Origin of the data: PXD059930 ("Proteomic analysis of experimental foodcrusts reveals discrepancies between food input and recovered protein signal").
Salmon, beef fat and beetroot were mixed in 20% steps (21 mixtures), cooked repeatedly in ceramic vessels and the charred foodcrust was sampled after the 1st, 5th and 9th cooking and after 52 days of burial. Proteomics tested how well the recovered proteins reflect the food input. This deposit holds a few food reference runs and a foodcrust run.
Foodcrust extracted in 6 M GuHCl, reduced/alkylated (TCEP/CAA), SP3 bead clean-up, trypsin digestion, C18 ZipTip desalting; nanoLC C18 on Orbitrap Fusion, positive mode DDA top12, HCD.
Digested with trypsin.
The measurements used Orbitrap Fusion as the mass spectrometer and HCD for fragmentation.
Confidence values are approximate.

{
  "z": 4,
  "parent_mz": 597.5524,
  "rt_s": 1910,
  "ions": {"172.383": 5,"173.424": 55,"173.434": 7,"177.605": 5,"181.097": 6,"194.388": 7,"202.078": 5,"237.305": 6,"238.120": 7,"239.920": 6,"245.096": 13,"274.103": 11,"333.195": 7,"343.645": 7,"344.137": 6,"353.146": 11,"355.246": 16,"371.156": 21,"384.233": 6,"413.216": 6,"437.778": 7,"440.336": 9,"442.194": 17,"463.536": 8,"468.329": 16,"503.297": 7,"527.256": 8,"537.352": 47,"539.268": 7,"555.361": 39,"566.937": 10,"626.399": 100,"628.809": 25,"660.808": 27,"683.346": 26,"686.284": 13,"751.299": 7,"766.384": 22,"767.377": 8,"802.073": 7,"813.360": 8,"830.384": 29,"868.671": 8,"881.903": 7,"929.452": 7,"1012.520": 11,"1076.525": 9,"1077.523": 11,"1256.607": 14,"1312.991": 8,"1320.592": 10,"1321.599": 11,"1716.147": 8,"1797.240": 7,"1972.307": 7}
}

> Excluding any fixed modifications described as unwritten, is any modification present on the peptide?
Yes, modified as follows: oxidation on M13 and oxidation on M16.

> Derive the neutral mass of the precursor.
M = (m/z − 1.00728) × 4 = 2386.180 Da.

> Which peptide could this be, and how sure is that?
RVVISAPSADAPM[Oxidation]FVM[Oxidation]GVNHEK
Match confidence: near certain

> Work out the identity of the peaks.
ion	m/z
int(PM[Oxidation])	245.10
int(SAD)	274.10
b3	355.25
int(PSAD)	371.16
y3	413.22
a4	440.34
int(PSADA)	442.19
b4	468.33
y4	527.26
b5-H2O	537.35
b5	555.36
b6	626.40
y11-CH4SO++	628.81
y11++	660.81
y6	683.35
y7-CH4SO	766.38
y7-NH3	813.36
y7	830.38
y8	929.45
y9-CH4SO	1012.52
y9	1076.53
y9 M+1	1077.52
y11-CH4SO	1256.61

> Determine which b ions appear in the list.
b3, b4, b5 and b6.